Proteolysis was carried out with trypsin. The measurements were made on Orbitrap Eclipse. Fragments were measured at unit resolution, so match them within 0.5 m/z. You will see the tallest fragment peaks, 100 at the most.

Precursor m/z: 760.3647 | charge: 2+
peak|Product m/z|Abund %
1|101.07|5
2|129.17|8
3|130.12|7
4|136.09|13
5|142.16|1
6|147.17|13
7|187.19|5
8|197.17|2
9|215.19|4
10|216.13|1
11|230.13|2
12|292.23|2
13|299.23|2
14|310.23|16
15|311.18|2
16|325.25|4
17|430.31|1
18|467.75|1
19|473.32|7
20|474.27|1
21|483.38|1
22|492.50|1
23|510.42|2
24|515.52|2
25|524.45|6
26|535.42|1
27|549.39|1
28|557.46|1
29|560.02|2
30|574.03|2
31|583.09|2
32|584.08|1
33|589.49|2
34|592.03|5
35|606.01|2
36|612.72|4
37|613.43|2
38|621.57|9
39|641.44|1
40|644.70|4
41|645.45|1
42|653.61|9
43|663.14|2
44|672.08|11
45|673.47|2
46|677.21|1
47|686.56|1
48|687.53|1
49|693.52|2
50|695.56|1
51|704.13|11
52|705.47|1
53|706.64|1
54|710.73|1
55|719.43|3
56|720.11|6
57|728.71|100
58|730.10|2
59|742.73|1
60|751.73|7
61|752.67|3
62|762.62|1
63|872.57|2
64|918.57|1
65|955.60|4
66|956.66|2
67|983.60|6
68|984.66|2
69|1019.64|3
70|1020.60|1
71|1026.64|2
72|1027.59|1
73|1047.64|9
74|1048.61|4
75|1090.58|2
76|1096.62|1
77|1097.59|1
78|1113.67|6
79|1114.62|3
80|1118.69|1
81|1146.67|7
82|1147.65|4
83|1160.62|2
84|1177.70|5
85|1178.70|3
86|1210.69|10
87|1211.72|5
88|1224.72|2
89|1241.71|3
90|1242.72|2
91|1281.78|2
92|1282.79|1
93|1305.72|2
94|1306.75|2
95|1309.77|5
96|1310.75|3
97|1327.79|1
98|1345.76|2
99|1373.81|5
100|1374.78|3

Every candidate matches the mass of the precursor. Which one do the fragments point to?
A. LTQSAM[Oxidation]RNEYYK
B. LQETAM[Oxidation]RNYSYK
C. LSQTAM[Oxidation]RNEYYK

Option A. The counts of b and y ions that match are 21 for A, 10 for B and 16 for C.

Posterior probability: 99%
Ion assignments: 310.23: y2; 136.09: Imm-Y; 147.17: y1; 704.13: y11++; 1210.69: b10; 1047.64: b9; 653.61: y10++; 129.17: y1-H2O; 473.32: y3; 187.19: a2; 1177.70: y9; 1211.72: b10 iso1; 1373.81: b11; 1048.61: b9 iso1; 215.19: b2; 325.25: b3-H2O; 1374.78: b11 iso1; 1178.70: y9 iso1; 197.17: b2-H2O; 292.23: y2-H2O; 1090.58: y8; 1305.72: y10; 589.49: y9++; 1306.75: y10 iso1; 474.27: y3 iso1